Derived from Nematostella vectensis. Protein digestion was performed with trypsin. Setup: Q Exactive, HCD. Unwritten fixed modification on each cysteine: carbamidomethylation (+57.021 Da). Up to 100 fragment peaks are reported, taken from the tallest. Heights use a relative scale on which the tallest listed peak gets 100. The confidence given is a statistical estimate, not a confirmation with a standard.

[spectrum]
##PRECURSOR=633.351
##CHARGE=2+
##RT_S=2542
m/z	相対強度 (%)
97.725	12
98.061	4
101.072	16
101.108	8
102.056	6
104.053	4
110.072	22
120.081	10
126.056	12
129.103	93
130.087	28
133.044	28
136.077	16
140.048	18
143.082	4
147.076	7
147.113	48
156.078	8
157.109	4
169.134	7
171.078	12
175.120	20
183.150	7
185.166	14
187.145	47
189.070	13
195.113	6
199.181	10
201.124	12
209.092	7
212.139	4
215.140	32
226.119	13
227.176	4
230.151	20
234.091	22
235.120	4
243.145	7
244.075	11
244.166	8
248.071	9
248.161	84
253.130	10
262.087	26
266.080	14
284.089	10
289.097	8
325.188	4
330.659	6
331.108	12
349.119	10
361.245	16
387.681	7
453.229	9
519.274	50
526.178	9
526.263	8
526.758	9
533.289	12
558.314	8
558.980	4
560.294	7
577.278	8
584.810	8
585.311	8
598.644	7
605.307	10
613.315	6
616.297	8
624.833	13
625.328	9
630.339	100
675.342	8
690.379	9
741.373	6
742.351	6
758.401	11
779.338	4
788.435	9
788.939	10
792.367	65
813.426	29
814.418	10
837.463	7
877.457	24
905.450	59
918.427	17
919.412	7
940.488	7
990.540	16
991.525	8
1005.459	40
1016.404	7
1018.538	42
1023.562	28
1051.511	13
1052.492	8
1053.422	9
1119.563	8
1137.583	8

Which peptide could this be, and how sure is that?
RQEYTNIITK
Estimated confidence: 98%

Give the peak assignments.
129.10 is y1-H2O+; 248.16 is y2+; 792.37 is b6+; 905.45 is b7+; 147.11 is y1+; 1018.54 is b8+; 130.09 is y1-NH3+; 877.46 is a7+; 230.15 is y2-H2O+; 990.54 is a8+; 101.07 is Q immonium; 136.08 is Y immonium; 361.25 is y3+; 624.83 is parent-NH3++; 453.23 is b7++; 101.11 is K immonium; 577.28 is b4+; 387.68 is b6-H2O++; 560.29 is b9++; 102.06 is E immonium; 330.66 is b5-H2O++

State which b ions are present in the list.
b4, b6, b7, b8 and b9.

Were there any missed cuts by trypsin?
1 missed, following R1.

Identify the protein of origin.
Prefoldin subunit 2 (NEMVEDRAFT_v1g148111, A7T6Q6), residues 29 to 38.